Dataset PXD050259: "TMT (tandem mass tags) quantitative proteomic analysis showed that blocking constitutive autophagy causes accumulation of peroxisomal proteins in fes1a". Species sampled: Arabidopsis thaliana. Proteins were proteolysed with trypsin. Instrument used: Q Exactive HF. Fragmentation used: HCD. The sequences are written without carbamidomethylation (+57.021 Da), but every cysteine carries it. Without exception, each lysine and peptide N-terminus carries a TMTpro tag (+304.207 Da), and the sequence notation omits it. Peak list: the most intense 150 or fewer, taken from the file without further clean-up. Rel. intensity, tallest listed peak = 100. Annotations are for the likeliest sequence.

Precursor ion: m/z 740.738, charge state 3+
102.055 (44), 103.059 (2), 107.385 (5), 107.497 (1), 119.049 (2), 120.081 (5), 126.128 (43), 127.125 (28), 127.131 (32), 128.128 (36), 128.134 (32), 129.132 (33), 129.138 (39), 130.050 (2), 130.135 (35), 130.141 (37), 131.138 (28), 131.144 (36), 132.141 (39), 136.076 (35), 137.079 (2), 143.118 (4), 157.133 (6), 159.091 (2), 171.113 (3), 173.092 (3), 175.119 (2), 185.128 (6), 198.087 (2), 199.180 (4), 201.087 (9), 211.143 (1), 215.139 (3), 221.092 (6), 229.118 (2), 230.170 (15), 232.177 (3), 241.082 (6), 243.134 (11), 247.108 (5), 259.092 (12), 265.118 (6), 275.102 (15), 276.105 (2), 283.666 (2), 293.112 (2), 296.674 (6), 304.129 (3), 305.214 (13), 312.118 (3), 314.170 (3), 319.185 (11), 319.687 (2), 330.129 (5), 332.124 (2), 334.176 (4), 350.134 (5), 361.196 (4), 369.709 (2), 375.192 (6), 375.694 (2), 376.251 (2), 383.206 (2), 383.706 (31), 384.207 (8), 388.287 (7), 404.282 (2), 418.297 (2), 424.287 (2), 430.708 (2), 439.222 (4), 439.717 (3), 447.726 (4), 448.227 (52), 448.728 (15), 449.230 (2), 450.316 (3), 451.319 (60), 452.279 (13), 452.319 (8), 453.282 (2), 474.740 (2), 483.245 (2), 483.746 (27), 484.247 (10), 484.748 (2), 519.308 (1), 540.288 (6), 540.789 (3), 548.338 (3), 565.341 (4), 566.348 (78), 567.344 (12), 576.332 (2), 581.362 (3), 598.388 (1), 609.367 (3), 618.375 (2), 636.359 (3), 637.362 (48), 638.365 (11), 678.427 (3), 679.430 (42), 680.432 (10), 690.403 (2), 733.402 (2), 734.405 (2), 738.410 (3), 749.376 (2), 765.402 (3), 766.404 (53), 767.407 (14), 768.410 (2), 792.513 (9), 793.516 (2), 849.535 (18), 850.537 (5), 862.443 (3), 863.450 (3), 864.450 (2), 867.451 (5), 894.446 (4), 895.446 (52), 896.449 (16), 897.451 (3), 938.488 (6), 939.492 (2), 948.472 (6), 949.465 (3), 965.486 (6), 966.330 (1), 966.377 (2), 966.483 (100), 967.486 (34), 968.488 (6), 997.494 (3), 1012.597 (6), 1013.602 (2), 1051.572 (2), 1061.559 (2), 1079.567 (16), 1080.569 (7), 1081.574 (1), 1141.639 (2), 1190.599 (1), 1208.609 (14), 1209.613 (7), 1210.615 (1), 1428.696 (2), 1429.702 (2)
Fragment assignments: 451.319: y1, 566.348: y2, 679.430: y3, 792.513: y4, 849.535: y5, 1012.597: y6, 1141.639: y7, 452.279: b1, 637.362: b3, 766.404: b4, 895.446: b5, 966.483: b6, 1079.567: b7, 1208.609: b8, 1428.696: b10, 548.338: y2-18, 749.376: b4-17, 948.472: b6-18, 1061.559: b7-18, 1190.599: b8-18, 424.287: a1, 609.367: a3, 738.410: a4, 867.451: a5, 938.488: a6, 1051.572: a7, 143.118: internal GL-28, 157.133: internal AI-28, 171.113: internal GL, 173.092: internal AE-28, 185.128: internal AI, 201.087: internal AE, 215.139: internal IE-28, 221.092: internal YG, 229.118: internal ID, 241.082: internal EE-18, 243.134: internal IE, 259.092: internal EE, 265.118: internal EY-28, 275.102: internal EY-18, 293.112: internal EY, 312.118: internal AEE-18, 314.170: internal EAI, 330.129: internal AEE, 332.124: internal EYG-18, 334.176: internal YGL, 350.134: internal EYG, 102.055: imm. E, 120.081: imm. F, 136.076: imm. Y, 305.214: cleaved tag, 126.128: reporter, 127.125: reporter, 127.131: reporter, 128.128: reporter, 128.134: reporter, 129.132: reporter, 129.138: reporter, 130.135: reporter, 130.141: reporter, 131.138: reporter, 131.144: reporter, 132.141: reporter, 103.059: imm. E isotope, 137.079: imm. Y isotope, 276.105: internal EY-18 isotope, 452.319: y1 isotope, 453.282: b1 isotope, 638.365: b3 isotope, 680.432: y3 isotope, 767.407: b4 isotope, 768.410: b4 2nd isotope, 793.516: y4 isotope, 850.537: y5 isotope, 896.449: b5 isotope, 897.451: b5 2nd isotope, 939.492: a6 isotope, 967.486: b6 isotope, 968.488: b6 2nd isotope, 1013.602: y6 isotope, 1080.569: b7 isotope, 1081.574: b7 2nd isotope, 1209.613: b8 isotope, 1210.615: b8 2nd isotope, 1429.702: b10 isotope
Proposed peptides:
* FNAEEAIEYGLIDK (0.99)
Modifications: only the fixed ones; Formula: C89[13C]14H160N18[15N]4O31; Calculated mass: 2219.1971 Da; Bonds covered: 12 of 13